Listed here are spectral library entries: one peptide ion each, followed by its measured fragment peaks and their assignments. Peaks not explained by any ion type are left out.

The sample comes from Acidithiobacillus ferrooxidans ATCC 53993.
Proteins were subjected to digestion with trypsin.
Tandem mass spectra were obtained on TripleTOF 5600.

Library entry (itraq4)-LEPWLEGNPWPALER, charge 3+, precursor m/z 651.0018
145.107 -- 42 <whole tag>
175.117 -- 38 <y1>
359.240 -- 21 <a2>
387.235 -- 55 <b2>
484.291 -- 45 <b3>
488.283 -- 19 <y4>
568.320 -- 23 <y5-NH3>
585.340 -- 100 <y5>
642.376 -- 43 <a4>
670.360 -- 54 <b4>
754.399 -- 25 <y6-NH3>
771.410 -- 28 <y6>
774.396 -- 25 <y13-NH3²⁺>
783.450 -- 31 <b5>
868.458 -- 43 <y7>
P(correct): 0.99

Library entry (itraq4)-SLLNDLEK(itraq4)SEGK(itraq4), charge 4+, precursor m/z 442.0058
102.056 -- 11 <E immonium>
145.110 -- 73 <whole tag>
204.148 -- 20 <a1>
232.145 -- 76 <b1>
291.217 -- 26 <y1>
317.233 -- 29 <a2>
327.214 -- 13 <b2-H2O>
345.226 -- 100 <b2>
348.237 -- 78 <y2>
430.308 -- 23 <a3>
458.304 -- 34 <b3>
459.275 -- 21 <y3-H2O>
477.276 -- 14 <y3>
489.281 -- 13 <internal-EK(itraq4)S>
564.316 -- 56 <y4>
572.348 -- 46 <b4>
670.353 -- 34 <b5-NH3>
836.496 -- 34 <y5>
947.548 -- 27 <y6-H2O>
965.544 -- 27 <y6>
1078.653 -- 11 <y7>
P(correct): 0.99

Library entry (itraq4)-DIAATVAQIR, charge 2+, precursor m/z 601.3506
158.093 -- 4 <y1-NH3>
175.119 -- 13 <y1>
260.137 -- 100 <b1>
271.176 -- 11 <y2-NH3>
288.207 -- 4 <y2>
343.200 -- 6 <internal-AATV>
345.224 -- 19 <a2>
373.222 -- 25 <b2>
399.233 -- 9 <y3-NH3>
416.265 -- 13 <y3>
444.256 -- 40 <b3>
470.270 -- 4 <y4-NH3>
487.292 -- 14 <y4>
515.295 -- 22 <b4>
586.364 -- 15 <y5>
598.329 -- 25 <b5-H2O>
616.345 -- 14 <b5>
687.408 -- 39 <y6>
697.402 -- 10 <b6-H2O>
715.410 -- 7 <b6>
758.452 -- 58 <y7>
786.439 -- 6 <b7>
811.490 -- 5 <y8-H2O>
829.484 -- 86 <y8>
942.577 -- 57 <y9>
1201.699 -- 79 <prec>
P(correct): 0.99

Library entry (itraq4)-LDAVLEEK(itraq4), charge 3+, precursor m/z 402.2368
102.056 -- 7 <E immonium>
145.111 -- 31 <whole tag>
230.201 -- 10 <a1>
258.196 -- 19 <b1>
291.216 -- 59 <y1>
345.230 -- 10 <a2>
373.224 -- 100 <b2>
408.236 -- 18 <y6-NH3²⁺>
416.266 -- 12 <a3>
420.261 -- 27 <y2>
444.259 -- 89 <b3>
515.334 -- 55 <a4>
531.291 -- 27 <y3-H2O>
543.330 -- 32 <b4>
549.302 -- 26 <y3>
656.420 -- 2 <b5>
662.391 -- 11 <y4>
P(correct): 0.99

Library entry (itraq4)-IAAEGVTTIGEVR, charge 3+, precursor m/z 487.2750
145.110 -- 42 <whole tag>
158.094 -- 18 <y1-NH3>
175.116 -- 29 <y1>
230.197 -- 15 <a1>
240.132 -- 13 <internal-GVT-H2O>
258.142 -- 14 <internal-GVT>
274.184 -- 51 <y2>
300.154 -- 11 <internal-IGE>
329.234 -- 30 <b2>
372.272 -- 23 <a3>
400.269 -- 63 <b3>
460.252 -- 91 <y4>
529.309 -- 43 <b4>
573.335 -- 48 <y5>
586.330 -- 100 <b5>
674.382 -- 35 <y6>
685.396 -- 16 <b6>
768.430 -- 19 <b7-H2O>
775.434 -- 27 <y7>
P(correct): 0.99